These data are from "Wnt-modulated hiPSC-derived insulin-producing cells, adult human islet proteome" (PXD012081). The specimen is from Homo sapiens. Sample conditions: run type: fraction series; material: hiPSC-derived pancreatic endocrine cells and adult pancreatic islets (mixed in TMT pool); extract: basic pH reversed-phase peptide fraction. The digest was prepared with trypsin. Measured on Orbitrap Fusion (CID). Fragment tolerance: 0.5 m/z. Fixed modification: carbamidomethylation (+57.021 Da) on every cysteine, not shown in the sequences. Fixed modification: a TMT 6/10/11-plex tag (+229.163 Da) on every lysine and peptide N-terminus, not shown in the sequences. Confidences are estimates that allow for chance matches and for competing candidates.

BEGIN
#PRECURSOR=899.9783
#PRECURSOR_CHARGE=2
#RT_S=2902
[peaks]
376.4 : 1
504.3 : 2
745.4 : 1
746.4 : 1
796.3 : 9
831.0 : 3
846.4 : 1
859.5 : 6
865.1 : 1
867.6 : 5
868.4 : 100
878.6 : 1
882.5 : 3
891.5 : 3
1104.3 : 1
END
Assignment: STMM[Oxidation]TQEQIQK, low or STM[Oxidation]MTQEQIQK, low
Localization is not certain.
Protein match: Unconventional myosin-VI (MYO6, Q9UM54); Position in protein: 887-897
Peak labels, taking the likeliest candidate:
y2	504.3
y4	745.4